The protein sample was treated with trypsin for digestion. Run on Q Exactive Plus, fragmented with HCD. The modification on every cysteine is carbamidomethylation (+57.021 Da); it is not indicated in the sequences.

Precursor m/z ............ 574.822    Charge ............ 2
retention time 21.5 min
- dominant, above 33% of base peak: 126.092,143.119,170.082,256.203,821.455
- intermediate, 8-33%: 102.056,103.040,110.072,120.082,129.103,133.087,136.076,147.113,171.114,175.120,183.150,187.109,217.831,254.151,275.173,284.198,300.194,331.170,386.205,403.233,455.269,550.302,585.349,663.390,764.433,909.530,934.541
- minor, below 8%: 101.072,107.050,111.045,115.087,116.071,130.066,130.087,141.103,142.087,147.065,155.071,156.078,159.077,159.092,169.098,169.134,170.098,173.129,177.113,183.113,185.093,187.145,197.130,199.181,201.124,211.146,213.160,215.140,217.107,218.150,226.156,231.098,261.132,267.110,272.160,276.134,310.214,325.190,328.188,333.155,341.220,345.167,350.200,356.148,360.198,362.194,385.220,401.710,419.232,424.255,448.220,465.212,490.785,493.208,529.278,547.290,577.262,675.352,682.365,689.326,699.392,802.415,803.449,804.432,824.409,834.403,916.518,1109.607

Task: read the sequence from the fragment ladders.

Precursor (2+) at m/z 574.822: neutral mass 1147.629 Da.

From the C-terminus, the y series, with water plus one proton (19.018) as its origin:
y1 147.113: +128.095 = K
y2 218.150: +71.037 = A
y3 275.173: +57.023 = G
y4 403.233: +128.060 = Q
y5 550.302: +147.069 = F
y6 663.390: +113.088 = L/I
y7 764.433: +101.043 = T
y8 821.455: +57.022 = G
y9 934.541: +113.086 = L/I
Spacing between the final y ion and MH+: 214.10 = possibly D + V

Sequence with mass gaps: [214.10]LGTLFQGAK. Read L as L or I.

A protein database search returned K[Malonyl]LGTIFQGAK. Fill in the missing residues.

214.10 = K[Malonyl] (calculated 214.095)
The peptide's calculated mass is 1147.624 Da.

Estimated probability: 0.99
Identified fragments:
immonium Q 101.072
immonium F 120.082
y(1)-H2O+ 129.103
y(1)-NH3+ 130.087
y(1)+ 147.113
a(1)+ 187.109
y(2)-NH3+ 201.124
y(2)+ 218.150
internal LGT-H2O 254.151
internal LGT 272.160
y(3)+ 275.173
a(2)+ 300.194
b(2)+ 328.188
internal FQG 333.155
y(4)-H2O+ 385.220
y(4)-NH3+ 386.205
y(4)+ 403.233
internal GTIF 419.232
y(5)+ 550.302
y(6)+ 663.390
y(7)+ 764.433
y(8)-H2O+ 803.449
y(8)-NH3+ 804.432
y(8)+ 821.455
y(9)+ 934.541